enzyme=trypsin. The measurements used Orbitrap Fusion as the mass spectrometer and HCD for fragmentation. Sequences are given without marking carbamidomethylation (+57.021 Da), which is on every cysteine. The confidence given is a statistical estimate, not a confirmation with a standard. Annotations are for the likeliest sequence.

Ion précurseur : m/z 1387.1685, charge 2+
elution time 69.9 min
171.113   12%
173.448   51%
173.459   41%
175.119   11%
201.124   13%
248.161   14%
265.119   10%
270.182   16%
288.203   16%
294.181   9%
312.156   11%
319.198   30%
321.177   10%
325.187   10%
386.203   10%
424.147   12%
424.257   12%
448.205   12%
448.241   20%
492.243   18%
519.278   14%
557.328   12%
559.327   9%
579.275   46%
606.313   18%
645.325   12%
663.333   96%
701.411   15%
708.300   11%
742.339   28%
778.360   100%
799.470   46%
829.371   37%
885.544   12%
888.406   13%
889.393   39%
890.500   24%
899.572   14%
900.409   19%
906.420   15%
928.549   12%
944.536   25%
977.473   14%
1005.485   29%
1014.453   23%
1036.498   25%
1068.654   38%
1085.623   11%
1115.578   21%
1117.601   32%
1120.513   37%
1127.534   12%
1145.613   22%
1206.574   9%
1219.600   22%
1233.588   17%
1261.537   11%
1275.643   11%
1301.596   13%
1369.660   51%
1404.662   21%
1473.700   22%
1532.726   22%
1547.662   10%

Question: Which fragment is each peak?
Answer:
* 248.161 = y2 +TK
* 319.198 = y3 +A
* 448.241 = y4 +E
* 519.278 = y5 +A
* 606.313 = y6 +S
* 663.333 = y7 +G
* 778.360 = y8 +N(deam)
* 906.420 = y9 +Q
* 1005.485 = y10 +V
* 1120.513 = y11 +D
* 1233.588 = y12 +I
* 1404.662 = y14 +GN
* 1532.726 = y16 +GA
* 171.113 = b2 +GI
* 270.182 = b3 +V
* 1369.660 = b15
* 645.325 = y7-H2O
* 888.406 = y9-H2O
* 889.393 = y9-NH3
* 424.257 = b5-H2O
* 201.124 = VT internal
* 386.203 = VTAN internal

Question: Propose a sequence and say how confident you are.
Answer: GIVTANDGQGTNLGAGNIDVQN(deam)GSAEATK
Posterior probability: 99%
Next best: none

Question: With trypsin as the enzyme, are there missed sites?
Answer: No missed cleavages.

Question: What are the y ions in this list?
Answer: y2, y3, y4, y5, y6, y7, y8, y9, y10, y11, y12, y14 and y16.

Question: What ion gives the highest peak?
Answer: m/z 778.360 is assigned as y8, that is, the last 8 residues (NGSAEATK), charge 1+.